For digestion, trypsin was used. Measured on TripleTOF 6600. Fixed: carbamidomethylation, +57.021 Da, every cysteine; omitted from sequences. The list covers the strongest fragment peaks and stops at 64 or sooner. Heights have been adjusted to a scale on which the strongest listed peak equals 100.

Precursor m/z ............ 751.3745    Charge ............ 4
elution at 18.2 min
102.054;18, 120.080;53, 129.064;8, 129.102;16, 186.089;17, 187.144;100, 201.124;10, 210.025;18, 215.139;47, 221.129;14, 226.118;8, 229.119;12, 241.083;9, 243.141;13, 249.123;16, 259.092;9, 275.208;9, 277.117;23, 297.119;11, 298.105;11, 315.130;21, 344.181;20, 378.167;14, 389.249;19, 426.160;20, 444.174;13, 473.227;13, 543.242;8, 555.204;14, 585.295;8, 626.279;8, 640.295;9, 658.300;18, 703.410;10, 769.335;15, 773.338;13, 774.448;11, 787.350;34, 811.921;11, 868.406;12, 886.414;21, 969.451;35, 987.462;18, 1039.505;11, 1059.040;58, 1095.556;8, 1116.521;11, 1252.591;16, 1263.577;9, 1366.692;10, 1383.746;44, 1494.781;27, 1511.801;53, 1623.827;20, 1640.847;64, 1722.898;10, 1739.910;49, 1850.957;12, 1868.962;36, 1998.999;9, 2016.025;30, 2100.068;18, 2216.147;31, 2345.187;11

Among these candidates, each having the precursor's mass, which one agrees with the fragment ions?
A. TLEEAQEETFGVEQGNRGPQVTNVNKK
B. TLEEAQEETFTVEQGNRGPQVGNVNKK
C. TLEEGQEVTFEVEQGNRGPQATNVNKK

C, peptide TLEEGQEVTFEVEQGNRGPQATNVNKK. The matched b and y ions number 6 for A, 5 for B and 21 for C.

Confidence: 99%
Peak labels: imm E 102.054, imm F 120.080, y1-H2O 129.102, int(GQ) 186.089, a2 187.144, int(VT) 201.124, b2 215.139, int(TF-CO) 221.129, int(PQ) 226.118, int(EV) 229.119, int(EE-H2O) 241.083, int(TF) 249.123, int(EE) 259.092, y2 275.208, int(FE) 277.117, int(EGQ-H2O) 297.119, int(EGQ) 315.130, b3 344.181, int(TFE) 378.167, y3 389.249, int(EEGQ) 444.174, b4 473.227, b6-H2O 640.295, b6 658.300, y6 703.410, b7-H2O 769.335, y7 774.448, b7 787.350, y15-H2O^2 811.921, b8-H2O 868.406, b8 886.414, b9-H2O 969.451, b9 987.462, y19^2 1059.040, b10-H2O 1116.521, b11 1263.577, y13 1383.746, y14-NH3 1494.781, y14 1511.801, y15-NH3 1623.827, y15 1640.847, y16-NH3 1722.898, y16 1739.910, y17-H2O 1850.957, y17 1868.962, y18-NH3 1998.999, y18 2016.025, y19-NH3 2100.068, y20 2216.147, y21 2345.187